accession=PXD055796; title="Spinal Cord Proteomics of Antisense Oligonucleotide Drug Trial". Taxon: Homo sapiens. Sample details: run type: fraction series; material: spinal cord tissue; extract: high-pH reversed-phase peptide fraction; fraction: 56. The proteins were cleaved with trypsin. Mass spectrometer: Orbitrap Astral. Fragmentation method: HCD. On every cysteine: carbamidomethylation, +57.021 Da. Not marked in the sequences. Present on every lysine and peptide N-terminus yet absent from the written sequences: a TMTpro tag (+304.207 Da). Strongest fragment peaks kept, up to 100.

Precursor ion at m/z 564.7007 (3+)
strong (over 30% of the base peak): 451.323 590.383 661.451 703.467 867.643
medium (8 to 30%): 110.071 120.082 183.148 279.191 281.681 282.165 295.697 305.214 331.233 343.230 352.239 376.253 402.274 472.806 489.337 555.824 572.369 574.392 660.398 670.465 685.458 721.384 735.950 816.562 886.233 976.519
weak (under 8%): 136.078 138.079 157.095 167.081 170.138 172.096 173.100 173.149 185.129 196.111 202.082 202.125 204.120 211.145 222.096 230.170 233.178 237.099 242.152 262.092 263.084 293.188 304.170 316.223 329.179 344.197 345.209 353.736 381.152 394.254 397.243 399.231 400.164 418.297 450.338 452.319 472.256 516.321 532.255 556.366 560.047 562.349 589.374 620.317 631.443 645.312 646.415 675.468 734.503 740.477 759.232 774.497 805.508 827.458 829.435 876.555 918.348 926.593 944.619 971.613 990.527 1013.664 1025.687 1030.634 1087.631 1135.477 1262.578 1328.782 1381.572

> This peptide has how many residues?
Residue count: 11.

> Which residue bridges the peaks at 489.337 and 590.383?
For a gap of 101.046, the match is threonine (T), with residue mass 101.048.

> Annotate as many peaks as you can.
703.467	b4
590.383	b3
661.451	y3
451.323	y1
331.233	y3 2+
572.369	b3-H2O
489.337	b2
305.214	intact tag
183.148	internal-PL-CO
816.562	b5
685.458	b4-H2O
376.253	b1
971.613	y7-H2O
944.619	b7
926.593	b7-H2O
805.508	y5
185.129	internal-IA
211.145	internal-PL
394.254	y5-H2O 2+
242.152	internal-IAG
876.555	y6

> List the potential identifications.
ALTLIAGSPLK [confident]

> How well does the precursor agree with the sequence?
Theoretical m/z 564.7020; mass error -2.3 ppm.

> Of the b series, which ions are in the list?
b1, b2, b3, b4, b5 and b7.

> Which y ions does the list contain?
y1, y3, y5 and y6.